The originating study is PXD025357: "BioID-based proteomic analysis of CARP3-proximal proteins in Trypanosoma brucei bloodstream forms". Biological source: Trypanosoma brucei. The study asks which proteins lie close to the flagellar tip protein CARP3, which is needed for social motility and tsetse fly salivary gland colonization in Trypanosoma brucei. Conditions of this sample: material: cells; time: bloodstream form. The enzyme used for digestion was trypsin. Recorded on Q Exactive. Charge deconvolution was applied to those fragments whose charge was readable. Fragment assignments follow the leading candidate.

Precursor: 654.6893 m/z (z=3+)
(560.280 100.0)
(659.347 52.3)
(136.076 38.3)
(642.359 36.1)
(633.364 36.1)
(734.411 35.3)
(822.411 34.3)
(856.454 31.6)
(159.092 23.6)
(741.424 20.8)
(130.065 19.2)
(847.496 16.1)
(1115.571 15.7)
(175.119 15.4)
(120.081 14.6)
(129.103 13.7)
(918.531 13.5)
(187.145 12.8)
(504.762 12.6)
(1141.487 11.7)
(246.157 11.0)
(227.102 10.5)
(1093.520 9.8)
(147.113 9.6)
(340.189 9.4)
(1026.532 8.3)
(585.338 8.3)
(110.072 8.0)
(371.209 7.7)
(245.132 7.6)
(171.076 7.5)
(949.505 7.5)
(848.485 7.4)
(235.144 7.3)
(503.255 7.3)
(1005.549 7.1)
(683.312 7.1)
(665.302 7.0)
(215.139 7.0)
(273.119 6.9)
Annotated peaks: y1 (147.113), y5 (633.364), y6 (734.411), y7 (847.496), y8 (918.531), b3 (371.209), b5 (585.338), b6 (642.359), b7 (741.424), b8 (856.454), b11 (1115.571), y1-H2O (129.103), b10-H2O (1026.532), internal PEI (340.189), immonium F (120.081)
Likeliest peptide: RVDLTGVDTSAITPEIFK, 0.99
Mods: none
Calculated monoisotopic mass: 1961.0470 Da
Matched intensity: 39%
From protein: 60S ribosomal protein L6, putative (Tb10.26.0560, Q389K1)
Neutral mass: 1961.046 Da
Specificity: one end was not made by the enzyme
Stretches of unproven order: R1-D3, L4-T5, T9-S10, P14-F17